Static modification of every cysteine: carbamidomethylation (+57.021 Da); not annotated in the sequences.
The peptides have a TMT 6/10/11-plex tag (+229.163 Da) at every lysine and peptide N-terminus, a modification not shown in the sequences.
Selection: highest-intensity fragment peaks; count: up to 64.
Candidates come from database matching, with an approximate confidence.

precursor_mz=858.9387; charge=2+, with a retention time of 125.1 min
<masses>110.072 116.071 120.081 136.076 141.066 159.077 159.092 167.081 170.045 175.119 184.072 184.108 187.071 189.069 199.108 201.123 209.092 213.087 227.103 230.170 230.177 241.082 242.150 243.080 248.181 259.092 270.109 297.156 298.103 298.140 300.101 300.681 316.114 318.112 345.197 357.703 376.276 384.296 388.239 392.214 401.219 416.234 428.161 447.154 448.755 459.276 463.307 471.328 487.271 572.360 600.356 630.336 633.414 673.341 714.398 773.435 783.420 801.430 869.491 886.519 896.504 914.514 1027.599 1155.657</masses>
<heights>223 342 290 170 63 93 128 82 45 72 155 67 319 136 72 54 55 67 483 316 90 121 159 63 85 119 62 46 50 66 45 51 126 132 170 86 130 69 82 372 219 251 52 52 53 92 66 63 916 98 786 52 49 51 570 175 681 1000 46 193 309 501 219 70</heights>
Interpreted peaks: 116.071: y1 +P | 345.197: b1 +D | 416.234: b2 +A | 487.271: b3 +A | 600.356: b4 +I | 714.398: b5 +N | 801.430: b6 +S | 914.514: b7 +L | 1027.599: b8 +L | 1155.657: b9 +Q | 227.103: y2-H2O | 783.420: b6-H2O | 896.504: b7-H2O | 388.239: a2 | 459.276: a3 | 572.360: a4 | 773.435: a6 | 886.519: a7 | 159.077: int GE-CO | 187.071: int GE | 189.069: int MG | 201.123: int SL | 241.082: int EE-H2O | 242.150: int LQ | 259.092: int EE | 298.103: int GEE-H2O | 300.101: int MGE-H2O | 316.114: int GEE | 318.112: int MGE | 447.154: int MGEE | 230.170: whole tag
Peptide call: DAAINSLLQMGEEP - firm
Theoretical neutral mass: 1715.8603 Da; Mass error: +1.5 ppm; Bond coverage: 10 of 13; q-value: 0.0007; Taxon: Homo sapiens; Neutral mass: 1715.863 Da; Stretches of unproven order: M10-E13

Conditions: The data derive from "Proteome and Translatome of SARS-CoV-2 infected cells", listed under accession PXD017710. Taxon: Homo sapiens. Digestion of the proteins employed trypsin. Tandem mass spectra were obtained on Q Exactive HF by means of HCD fragmentation.